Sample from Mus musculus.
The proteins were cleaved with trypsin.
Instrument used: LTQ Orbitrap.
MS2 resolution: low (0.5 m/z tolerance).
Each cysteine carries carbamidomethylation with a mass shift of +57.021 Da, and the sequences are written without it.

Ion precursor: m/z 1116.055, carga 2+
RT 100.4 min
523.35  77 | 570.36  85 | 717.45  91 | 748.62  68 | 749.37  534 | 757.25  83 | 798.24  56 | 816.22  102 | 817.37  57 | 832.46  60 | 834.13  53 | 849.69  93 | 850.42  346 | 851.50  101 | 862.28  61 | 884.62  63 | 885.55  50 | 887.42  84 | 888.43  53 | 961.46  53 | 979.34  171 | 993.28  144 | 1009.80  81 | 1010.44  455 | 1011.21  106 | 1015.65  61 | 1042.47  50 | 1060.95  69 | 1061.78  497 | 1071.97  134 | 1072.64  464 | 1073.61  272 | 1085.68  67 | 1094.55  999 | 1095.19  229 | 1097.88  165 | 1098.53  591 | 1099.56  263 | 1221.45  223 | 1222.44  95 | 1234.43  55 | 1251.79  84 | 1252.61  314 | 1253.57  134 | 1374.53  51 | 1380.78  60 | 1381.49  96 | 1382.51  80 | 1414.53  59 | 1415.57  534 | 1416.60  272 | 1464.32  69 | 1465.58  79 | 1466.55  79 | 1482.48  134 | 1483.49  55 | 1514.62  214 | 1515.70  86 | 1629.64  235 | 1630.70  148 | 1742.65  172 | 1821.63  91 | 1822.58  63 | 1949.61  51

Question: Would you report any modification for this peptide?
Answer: Yes, the peptide has a heavy SILAC label on K18.

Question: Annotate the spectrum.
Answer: 523.35 is y(4), 749.37 is y(6), 850.42 is y(7), 1010.44 is y(8), 1252.61 is y(10), 1415.57 is y(11), 1514.62 is y(12), 1629.64 is y(13), 1742.65 is y(14), 1042.47 is y(17)²⁺, 717.45 is b(6), 816.22 is b(7), 979.34 is b(8), 1221.45 is b(10), 1381.49 is b(11), 1482.48 is b(12), 1821.63 is b(15), 1949.61 is b(16), 832.46 is y(7)-H2O, 993.28 is y(8)-NH3, 1234.43 is y(10)-H2O, 798.24 is b(7)-H2O, 961.46 is b(8)-H2O, 1465.58 is b(12)-NH3, 817.37 is b(7) M+1, 851.50 is y(7) M+1, 1222.44 is b(10) M+1, 1253.57 is y(10) M+1, 1382.51 is b(11) M+1, 1416.60 is y(11) M+1, 1466.55 is b(12)-NH3 M+1, 1483.49 is b(12) M+1, 1515.70 is y(12) M+1, 1630.70 is y(13) M+1, 1822.58 is b(15) M+1

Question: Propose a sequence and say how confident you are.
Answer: FPLMLDVYELCTPELQEK[Label:13C(6)] (prob. 99%)